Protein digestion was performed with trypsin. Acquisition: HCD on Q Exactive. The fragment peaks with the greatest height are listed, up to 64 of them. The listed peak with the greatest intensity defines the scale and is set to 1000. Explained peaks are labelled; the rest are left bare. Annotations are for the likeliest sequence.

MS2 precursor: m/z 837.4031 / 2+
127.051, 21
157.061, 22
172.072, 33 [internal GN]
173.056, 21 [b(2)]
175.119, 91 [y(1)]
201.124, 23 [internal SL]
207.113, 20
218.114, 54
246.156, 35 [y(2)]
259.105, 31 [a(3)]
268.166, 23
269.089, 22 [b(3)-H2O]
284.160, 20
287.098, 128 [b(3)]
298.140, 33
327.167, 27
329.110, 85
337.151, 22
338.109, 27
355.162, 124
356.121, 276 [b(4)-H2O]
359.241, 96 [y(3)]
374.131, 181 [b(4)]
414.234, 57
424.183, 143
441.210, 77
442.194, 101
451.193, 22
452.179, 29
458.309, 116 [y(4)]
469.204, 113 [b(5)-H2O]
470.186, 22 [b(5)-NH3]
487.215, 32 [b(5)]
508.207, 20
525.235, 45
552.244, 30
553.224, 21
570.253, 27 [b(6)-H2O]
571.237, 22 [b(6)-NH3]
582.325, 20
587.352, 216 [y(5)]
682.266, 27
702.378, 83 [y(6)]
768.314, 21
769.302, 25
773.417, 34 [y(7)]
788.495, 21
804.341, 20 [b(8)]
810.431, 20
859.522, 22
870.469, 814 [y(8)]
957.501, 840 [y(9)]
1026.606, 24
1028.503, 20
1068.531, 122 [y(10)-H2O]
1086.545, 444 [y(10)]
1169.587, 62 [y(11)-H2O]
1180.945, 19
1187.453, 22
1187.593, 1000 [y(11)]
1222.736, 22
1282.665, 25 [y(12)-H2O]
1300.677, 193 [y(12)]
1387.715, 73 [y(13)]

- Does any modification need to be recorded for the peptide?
  No, none to report.

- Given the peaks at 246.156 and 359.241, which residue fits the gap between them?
  A gap of 113.085 fits leucine or isoleucine (L/I), residue mass 113.084.

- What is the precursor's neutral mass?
  In daltons, 1672.792, from (m/z − 1.00728) × 2.

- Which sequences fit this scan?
  DGNSLTESPADEVIAR
Match confidence: 99%
Alternative assignments: none close

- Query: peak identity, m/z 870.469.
  Peak at m/z 870.469, assigned y(8): the last 8 residues (PADEVIAR), charge 1+.